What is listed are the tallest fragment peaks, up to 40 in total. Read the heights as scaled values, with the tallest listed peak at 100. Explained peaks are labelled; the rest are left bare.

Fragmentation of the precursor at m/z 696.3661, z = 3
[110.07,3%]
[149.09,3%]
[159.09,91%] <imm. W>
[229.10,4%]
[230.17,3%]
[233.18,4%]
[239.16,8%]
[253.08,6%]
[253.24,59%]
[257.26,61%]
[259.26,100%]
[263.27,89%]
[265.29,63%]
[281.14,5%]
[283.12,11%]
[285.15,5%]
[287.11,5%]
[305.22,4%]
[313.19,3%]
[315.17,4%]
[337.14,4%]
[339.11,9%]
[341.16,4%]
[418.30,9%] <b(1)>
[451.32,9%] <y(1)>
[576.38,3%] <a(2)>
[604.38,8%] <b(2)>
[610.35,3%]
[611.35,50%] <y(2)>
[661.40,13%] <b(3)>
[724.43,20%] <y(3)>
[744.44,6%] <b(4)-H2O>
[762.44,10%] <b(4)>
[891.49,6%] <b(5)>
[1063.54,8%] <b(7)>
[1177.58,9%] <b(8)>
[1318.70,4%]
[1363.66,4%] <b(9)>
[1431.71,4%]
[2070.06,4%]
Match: (+304.21)-IWGTEGDNWIC(+57.02)K(+304.21) - high, 99%
Molecular formula: C82[13C]14H145N19[15N]4O26S | Theoretical neutral mass: 2086.0803 Da | Bonds covered: 10 of 11 | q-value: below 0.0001 | Residues the ladder does not order: G6-D7

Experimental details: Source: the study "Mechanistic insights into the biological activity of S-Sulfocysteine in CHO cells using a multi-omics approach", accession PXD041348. Taxon: Cricetulus griseus. Digestion: trypsin. Instrument used: timsTOF Pro.